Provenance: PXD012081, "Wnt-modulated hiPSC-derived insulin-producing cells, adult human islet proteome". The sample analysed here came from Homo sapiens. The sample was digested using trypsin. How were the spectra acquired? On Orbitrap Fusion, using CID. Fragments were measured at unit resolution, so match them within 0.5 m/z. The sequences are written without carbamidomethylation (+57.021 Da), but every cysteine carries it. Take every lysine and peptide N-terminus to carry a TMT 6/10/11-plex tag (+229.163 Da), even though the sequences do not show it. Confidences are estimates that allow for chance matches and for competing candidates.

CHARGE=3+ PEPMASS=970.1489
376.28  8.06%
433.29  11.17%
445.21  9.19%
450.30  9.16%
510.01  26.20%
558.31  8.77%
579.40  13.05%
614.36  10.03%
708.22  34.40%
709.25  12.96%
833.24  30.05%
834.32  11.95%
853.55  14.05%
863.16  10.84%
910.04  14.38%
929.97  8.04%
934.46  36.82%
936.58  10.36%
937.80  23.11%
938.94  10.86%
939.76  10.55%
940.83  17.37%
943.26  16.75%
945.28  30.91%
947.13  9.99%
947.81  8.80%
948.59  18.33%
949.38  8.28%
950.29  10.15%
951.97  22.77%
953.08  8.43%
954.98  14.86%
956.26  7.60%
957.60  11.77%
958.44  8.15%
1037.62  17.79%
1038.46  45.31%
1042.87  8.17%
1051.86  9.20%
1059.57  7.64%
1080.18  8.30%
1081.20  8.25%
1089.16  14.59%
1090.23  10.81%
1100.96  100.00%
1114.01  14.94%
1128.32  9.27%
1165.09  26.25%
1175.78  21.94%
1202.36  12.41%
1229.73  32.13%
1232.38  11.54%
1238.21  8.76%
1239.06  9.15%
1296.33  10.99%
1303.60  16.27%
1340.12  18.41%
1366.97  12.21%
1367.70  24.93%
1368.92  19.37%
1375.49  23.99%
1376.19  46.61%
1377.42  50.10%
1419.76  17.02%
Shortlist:
1) SQICDNAALYAQKYDEEFQR with an M+1 precursor - 0.65
2) SQICDN[+0.9840]AALYAQKYDEEFQR - 0.20
Species: Homo sapiens
Assigned peaks (best match):
y_3-NH3+: 433.29
b_2+: 445.21
y_3+: 450.30
b_3+: 558.31
y_4+: 579.40
y_5+: 708.22
y_5+ isotope: 709.25
b_5+: 833.24
b_5+ isotope: 834.32
y_11++: 853.55
y_12++: 910.04
y_13++: 945.28
y_15++: 1038.46
b_15++: 1100.96
b_16++: 1165.09
y_17++: 1175.78
b_17++: 1229.73
y_18++: 1232.38
y_19++: 1296.33
b_18++: 1303.60